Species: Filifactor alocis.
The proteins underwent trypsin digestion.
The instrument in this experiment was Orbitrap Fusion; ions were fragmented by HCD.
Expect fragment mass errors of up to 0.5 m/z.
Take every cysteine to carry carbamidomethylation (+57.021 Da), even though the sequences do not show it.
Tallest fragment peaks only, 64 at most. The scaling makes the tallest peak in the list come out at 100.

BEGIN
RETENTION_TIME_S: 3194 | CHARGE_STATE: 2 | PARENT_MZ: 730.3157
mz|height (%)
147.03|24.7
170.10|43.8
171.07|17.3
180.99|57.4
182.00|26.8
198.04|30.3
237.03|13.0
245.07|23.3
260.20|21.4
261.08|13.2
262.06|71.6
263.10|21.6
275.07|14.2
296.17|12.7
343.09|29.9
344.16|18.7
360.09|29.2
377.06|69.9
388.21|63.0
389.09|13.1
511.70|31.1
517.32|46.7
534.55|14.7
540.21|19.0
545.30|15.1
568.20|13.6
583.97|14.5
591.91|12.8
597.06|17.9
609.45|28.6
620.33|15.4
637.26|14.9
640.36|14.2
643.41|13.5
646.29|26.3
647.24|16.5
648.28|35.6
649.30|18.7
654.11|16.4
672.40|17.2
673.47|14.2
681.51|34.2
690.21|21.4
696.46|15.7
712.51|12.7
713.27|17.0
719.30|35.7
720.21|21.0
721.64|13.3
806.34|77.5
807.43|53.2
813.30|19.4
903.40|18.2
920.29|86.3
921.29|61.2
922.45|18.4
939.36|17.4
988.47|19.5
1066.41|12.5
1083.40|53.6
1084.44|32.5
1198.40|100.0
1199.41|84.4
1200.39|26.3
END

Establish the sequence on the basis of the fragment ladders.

With m/z 730.3157 and charge 2+, the precursor has a neutral mass of 1458.617 Da.

y-ion series, C-terminus onward, starting at 19.018 (water plus a proton):
y1 147.03: +128.01 = K/Q
y2 260.20: +113.17 = L/I
y(n) 388.21: +128.01 = possibly K/Q, or A + G
y(n) 517.32: +129.11 = E
y(n) 648.28: +130.96 = M
y(n) 719.30: +71.02 = A
y(n) 806.34: +87.04 = S
y(n) 920.29: +113.95 = N
y(n) 1083.40: +163.11 = Y
y(n) 1198.40: +115.00 = D
Between the last y ion and the whole peptide (MH+): 261.22 = possibly C(+57.02) + T, or F + N, or M(+15.99) + N

For the b series, read from the N-terminus and start from a proton (1.007):
b2 262.06: +261.05 = possibly C(+57.02) + T, or F + N, or M(+15.99) + N
b3 377.06: +115.00 = D
b4 540.21: +163.15 = Y
b5 654.11: +113.90 = N

The steps fix [261.05]DYNSAME[128.01]L(K/Q), where a mass stands for residues that they leave open. L = Leu or Ile.

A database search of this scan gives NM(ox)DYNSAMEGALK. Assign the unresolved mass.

261.05: NM(ox), 261.078 by calculation
128.01: GA, 128.059 by calculation
Its calculated mass is 1458.612 Da, and the precursor gives 1458.617.

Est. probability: 0.99
Annotated peaks: 1198.40 y11; 920.29 y9; 1199.41 y11+i; 806.34 y8; 262.06 b2; 377.06 b3; 388.21 y4; 921.29 y9+i; 1083.40 y10; 517.32 y5; 719.30 y7; 648.28 y6; 1084.44 y10+i; 360.09 b3-NH3 or y7(2+); 147.03 y1; 245.07 b2-NH3; 260.20 y2; 720.21 y7+i; 540.21 b4; 649.30 y6+i; 903.40 y9-NH3; 654.11 b5; 389.09 y4+i; 1066.41 y10-NH3